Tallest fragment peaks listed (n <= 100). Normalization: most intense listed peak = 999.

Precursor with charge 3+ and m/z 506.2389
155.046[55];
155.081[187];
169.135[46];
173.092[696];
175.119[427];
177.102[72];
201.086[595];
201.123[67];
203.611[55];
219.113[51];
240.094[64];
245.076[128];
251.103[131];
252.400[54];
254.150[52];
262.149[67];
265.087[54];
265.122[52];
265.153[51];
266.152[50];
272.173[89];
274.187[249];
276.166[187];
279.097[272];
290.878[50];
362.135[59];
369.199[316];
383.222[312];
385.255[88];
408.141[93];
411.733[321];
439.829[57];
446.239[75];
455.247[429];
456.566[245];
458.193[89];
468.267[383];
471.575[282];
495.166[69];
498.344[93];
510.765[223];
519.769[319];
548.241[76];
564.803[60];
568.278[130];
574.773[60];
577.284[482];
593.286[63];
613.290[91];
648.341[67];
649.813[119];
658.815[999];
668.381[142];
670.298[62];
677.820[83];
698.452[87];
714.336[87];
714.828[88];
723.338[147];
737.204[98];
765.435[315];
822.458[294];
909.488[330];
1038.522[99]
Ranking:
* AEYDESGPSIVH(cam)R | 90%
Modifications: carbamidomethylation on H12
Monoisotopic mass: 1515.6954 Da
Precursor error: -0.3 ppm
Cleavages seen: 11 of 12
Residues the ladder does not order: S9-I10
Peak assignments: [(155.08, "internal-GP"), (173.09, "a2"), (175.12, "y1"), (201.09, "b2"), (201.12, "internal-SI"), (245.08, "internal-DE"), (251.10, "internal-YD-28"), (279.10, "internal-YD"), (369.20, "y2"), (383.22, "y6^2"), (408.14, "internal-EYD"), (411.73, "y7^2"), (446.24, "y8-18^2"), (455.25, "y8^2"), (468.27, "y3"), (510.77, "y9-18^2"), (519.77, "y9^2"), (568.28, "y10-18^2"), (577.28, "y10^2"), (649.81, "y11-18^2"), (658.82, "y11^2"), (668.38, "y5"), (714.34, "y12-18^2"), (714.83, "y12-17^2"), (723.34, "y12^2"), (765.44, "y6"), (822.46, "y7"), (909.49, "y8"), (1038.52, "y9")]

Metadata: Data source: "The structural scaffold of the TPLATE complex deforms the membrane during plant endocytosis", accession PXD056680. Material from Arabidopsis thaliana was analysed. Proteins were digested with trypsin.